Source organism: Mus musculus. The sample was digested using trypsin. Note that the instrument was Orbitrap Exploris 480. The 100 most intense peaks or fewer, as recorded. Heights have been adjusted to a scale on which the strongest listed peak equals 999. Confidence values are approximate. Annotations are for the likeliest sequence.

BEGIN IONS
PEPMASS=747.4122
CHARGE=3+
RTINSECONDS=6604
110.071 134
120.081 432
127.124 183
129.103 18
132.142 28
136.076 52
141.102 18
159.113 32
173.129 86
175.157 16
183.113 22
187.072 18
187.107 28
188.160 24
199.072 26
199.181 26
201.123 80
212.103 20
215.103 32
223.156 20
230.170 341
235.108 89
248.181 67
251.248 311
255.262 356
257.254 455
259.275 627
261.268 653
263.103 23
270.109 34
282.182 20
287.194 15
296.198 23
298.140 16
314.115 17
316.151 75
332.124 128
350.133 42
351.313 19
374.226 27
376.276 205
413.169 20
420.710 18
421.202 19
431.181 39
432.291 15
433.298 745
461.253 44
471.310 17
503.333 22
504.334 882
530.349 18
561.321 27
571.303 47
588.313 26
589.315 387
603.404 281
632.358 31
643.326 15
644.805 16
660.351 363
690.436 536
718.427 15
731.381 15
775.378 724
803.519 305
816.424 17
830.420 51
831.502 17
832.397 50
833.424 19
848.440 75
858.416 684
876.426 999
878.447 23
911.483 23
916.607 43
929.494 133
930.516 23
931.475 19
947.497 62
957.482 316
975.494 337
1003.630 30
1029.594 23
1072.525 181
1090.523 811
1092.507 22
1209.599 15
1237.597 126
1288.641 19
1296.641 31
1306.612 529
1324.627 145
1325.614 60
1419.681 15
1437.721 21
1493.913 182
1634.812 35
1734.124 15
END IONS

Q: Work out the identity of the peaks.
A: 376.276 = y(1) | 433.298 = y(2) | 504.334 = y(3) | 603.404 = y(4) | 690.436 = y(5) | 803.519 = y(6) | 916.607 = y(7) | 1003.630 = y(8) | 287.194 = b(1) | 374.226 = b(2) | 461.253 = b(3) | 589.315 = b(4) | 660.351 = b(5) | 775.378 = b(6) | 876.426 = b(7) | 975.494 = b(8) | 1090.523 = b(9) | 1237.597 = b(10) | 1324.627 = b(11) | 571.303 = b(4)-H2O | 643.326 = b(5)-NH3 | 858.416 = b(7)-H2O | 957.482 = b(8)-H2O | 1306.612 = b(11)-H2O | 561.321 = a(4) | 632.358 = a(5) | 947.497 = a(8) | 1209.599 = a(10) | 159.113 = internal SV-CO | 173.129 = internal TV-CO | 183.113 = internal TV-H2O | 187.072 = internal AD | 187.107 = internal SV | 201.123 = internal TV | 215.103 = internal VD | 235.108 = internal FS | 263.103 = internal DF | 298.140 = internal DTV-H2O | 316.151 = internal DTV | 332.124 = internal DFS-H2O | 350.133 = internal DFS | 431.181 = internal DTVD | 120.081 = imm F | 230.170 = tag ion | 127.124 = reporter

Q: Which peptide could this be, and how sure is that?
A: [+229.1629]-GSSQADTVDFSIISVAGK[+229.1629]
ID confidence: confident, 99%

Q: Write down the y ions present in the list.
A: y1, y2, y3, y4, y5, y6, y7 and y8.

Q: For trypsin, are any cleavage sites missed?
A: No.

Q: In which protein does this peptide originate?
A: Mediator of RNA polymerase II transcription subunit 1 (Med1, Q925J9), residues 922 to 939.